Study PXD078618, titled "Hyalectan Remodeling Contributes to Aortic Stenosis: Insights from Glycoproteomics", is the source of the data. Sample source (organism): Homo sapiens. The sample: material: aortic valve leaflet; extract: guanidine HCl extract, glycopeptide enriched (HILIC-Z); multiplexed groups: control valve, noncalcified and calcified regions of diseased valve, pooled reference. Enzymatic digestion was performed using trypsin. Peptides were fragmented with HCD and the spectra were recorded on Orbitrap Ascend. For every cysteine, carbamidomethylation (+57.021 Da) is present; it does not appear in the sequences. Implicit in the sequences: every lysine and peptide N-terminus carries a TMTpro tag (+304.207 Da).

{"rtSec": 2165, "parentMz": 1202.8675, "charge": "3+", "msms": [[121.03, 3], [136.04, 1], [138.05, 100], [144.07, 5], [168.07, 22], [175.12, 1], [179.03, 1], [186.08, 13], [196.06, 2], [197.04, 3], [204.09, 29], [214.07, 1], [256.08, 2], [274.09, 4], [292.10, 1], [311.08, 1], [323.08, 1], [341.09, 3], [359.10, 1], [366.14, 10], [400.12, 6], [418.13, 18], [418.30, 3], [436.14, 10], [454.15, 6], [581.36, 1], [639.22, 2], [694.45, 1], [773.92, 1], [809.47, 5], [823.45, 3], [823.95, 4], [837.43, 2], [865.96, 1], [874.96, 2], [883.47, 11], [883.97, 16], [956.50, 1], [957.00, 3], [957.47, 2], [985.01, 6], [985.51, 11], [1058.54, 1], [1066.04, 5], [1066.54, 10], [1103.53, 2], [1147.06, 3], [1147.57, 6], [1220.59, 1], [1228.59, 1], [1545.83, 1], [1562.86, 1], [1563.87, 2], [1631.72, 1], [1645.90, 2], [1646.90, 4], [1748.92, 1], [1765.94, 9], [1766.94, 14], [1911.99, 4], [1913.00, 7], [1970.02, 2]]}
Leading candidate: LYLDHNNLTR plus an N-glycan near 2044 Da; its composition is open - 90%
Observed mass: 3605.581 Da
Assigned peaks: y1 (175.12), b1 (418.30), b2 (581.36), b3 (694.45), b4 (809.47), HexNAc fragment oxonium (138.05), HexNAc fragment oxonium (144.07), HexNAc-2H2O oxonium (168.07), HexNAc-H2O oxonium (186.08), HexNAc oxonium (204.09), NeuAc-H2O oxonium (274.09), NeuAc oxonium (292.10), HexHexNAc oxonium (366.14), Y1²⁺ (883.47), Y1+Fuc²⁺ (956.50), Y2²⁺ (985.01), Y3²⁺ (1066.04), Y4²⁺ (1147.06), Y0 (1562.86), Y1 (1765.94), Y1+Fuc (1911.99), Y1²⁺ M+1 (883.97), Y2²⁺ M+1 (985.51), Y3²⁺ M+1 (1066.54), Y4²⁺ M+1 (1147.57), Y0 M+1 (1563.87), Y1 M+1 (1766.94), Y1+Fuc M+1 (1913.00)